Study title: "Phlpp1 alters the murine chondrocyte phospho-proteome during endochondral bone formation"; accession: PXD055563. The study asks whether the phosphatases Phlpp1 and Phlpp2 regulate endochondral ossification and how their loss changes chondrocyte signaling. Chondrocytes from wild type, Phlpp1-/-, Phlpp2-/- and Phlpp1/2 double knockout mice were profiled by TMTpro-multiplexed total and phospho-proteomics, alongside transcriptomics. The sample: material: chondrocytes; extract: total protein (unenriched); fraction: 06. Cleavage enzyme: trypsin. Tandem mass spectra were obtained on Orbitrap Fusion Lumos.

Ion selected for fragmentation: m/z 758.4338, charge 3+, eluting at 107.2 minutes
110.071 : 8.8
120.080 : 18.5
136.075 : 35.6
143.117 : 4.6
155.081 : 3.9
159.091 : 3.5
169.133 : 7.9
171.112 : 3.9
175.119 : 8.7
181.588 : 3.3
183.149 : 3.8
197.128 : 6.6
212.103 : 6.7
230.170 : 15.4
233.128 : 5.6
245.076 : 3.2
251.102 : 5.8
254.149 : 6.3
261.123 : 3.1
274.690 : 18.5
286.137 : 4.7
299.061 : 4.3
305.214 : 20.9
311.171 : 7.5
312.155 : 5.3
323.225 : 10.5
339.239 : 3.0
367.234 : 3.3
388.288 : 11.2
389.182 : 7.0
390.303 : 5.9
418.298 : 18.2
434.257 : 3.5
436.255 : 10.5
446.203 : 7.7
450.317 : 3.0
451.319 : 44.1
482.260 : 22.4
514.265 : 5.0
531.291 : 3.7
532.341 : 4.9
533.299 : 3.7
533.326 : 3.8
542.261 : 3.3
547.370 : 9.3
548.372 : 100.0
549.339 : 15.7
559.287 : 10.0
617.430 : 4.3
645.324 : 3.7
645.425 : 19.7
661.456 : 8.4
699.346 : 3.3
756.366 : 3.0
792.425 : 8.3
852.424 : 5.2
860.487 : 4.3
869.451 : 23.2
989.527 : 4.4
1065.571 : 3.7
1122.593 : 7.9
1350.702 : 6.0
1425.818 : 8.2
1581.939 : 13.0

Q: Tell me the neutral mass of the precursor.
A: Evaluating 3 × (m/z − 1.00728) gives 2272.280 Da.

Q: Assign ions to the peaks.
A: 451.319 = y1 +K[TMTpro], 548.372 = y2 +P, 274.690 = y2++, 661.456 = y3 +I, 171.112 = b2 +IG, 559.287 = b5 +PYQ, 869.451 = b8 +PNV, 1065.571 = b10 +PV, 1122.593 = b11 +G, 1350.702 = b13 +ID, 542.261 = b5-NH3, 852.424 = b8-NH3, 143.117 = a2, 531.291 = a5, 155.081 = internal GP, 169.133 = internal VP-CO, 197.128 = internal VP, 212.103 = internal PN, 233.128 = internal PY-CO, 254.149 = internal PVG, 261.123 = internal PY, 286.137 = internal GID, 311.171 = internal PNV, 367.234 = internal PVGI, 389.182 = internal PYQ, 446.203 = internal GPYQ, 482.260 = internal PVGID, 645.324 = internal PVGIDY, 699.346 = internal PYQPNV, 136.075 = immonium Y, 305.214 = intact tag

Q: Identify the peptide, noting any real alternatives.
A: IGPYQPNVPVGIDYVIPK[TMTpro]
Assignment confidence: 0.99

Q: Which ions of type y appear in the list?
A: y1, y2 and y3.